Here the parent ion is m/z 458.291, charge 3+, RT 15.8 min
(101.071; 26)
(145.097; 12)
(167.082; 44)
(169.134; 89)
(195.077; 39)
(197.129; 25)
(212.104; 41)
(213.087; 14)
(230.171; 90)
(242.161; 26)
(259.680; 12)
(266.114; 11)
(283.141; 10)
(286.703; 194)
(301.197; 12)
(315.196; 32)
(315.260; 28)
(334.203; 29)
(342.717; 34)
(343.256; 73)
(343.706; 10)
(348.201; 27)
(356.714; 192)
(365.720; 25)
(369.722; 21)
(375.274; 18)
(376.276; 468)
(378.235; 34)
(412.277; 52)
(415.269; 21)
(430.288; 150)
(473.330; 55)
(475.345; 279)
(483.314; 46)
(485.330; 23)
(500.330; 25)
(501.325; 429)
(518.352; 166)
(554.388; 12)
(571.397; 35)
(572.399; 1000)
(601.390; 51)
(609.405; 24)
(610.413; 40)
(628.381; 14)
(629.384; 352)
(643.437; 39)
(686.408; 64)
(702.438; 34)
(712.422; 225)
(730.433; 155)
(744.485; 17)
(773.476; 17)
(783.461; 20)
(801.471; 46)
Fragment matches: 376.28 is y1, 475.35 is y2, 572.40 is y3, 286.70 is y3++, 643.44 is y4, 744.49 is y5, 315.20 is y7+++, 343.26 is b1, 430.29 is b2, 501.33 is b3, 629.38 is b4, 730.43 is b5, 801.47 is b6, 554.39 is y3-H2O, 412.28 is b2-H2O, 483.31 is b3-H2O, 712.42 is b5-H2O, 783.46 is b6-H2O, 315.26 is a1, 473.33 is a3, 601.39 is a4, 702.44 is a5, 773.48 is a6, 169.13 is int. PV-CO, 197.13 is int. PV, 101.07 is Q immonium, 230.17 is cleaved tag
Leading candidate: (+229.16)-ISAQTAPVK(+229.16), 99%
Modified residues: a TMT 6/10/11-plex tag on the N-terminus and a TMT 6/10/11-plex tag on K9 | Share of listed intensity explained: 80% | Bond coverage: 8 of 8 | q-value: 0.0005 | Protein match: Fibrocystin-L (CHLRE_07g340450v5, A0A2K3DKH4) | Location: 4057-4065 | Taxon: Chlamydomonas reinhardtii

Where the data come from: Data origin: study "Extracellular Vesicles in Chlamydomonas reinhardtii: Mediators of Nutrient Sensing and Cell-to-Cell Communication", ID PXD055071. Species: Chlamydomonas reinhardtii. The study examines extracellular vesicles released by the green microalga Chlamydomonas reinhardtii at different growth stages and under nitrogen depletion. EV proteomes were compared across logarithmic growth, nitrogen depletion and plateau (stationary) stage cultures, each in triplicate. Sample details: material: extracellular vesicles from culture medium. Protein cleavage by trypsin. Acquisition: HCD on Orbitrap Fusion.